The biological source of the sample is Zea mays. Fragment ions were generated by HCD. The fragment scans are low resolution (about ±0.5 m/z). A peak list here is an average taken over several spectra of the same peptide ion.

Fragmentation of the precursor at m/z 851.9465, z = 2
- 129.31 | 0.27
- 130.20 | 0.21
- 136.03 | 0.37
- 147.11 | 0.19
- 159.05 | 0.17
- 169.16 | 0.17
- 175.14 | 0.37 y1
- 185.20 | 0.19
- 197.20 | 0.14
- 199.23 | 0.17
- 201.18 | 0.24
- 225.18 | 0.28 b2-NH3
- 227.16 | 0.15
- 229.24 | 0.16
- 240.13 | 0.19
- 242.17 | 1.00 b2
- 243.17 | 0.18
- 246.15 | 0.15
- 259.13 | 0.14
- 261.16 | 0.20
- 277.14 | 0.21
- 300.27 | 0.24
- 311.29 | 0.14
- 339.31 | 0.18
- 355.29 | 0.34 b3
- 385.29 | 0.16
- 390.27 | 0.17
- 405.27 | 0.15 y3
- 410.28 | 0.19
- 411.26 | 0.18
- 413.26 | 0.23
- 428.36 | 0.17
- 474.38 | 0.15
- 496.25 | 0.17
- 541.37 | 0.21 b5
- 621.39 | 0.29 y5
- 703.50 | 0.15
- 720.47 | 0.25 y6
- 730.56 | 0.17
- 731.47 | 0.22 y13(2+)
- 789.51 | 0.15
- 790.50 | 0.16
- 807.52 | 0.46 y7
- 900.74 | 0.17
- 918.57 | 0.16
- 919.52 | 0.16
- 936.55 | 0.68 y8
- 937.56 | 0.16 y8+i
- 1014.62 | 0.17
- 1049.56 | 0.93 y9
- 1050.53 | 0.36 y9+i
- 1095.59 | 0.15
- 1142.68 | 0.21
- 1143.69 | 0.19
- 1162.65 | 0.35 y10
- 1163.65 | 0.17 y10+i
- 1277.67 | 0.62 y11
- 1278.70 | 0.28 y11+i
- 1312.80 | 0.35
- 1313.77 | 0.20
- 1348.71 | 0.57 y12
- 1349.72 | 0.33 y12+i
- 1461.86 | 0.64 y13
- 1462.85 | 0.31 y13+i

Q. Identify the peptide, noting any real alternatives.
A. IQLADIIESVSETER (confidence 0.99)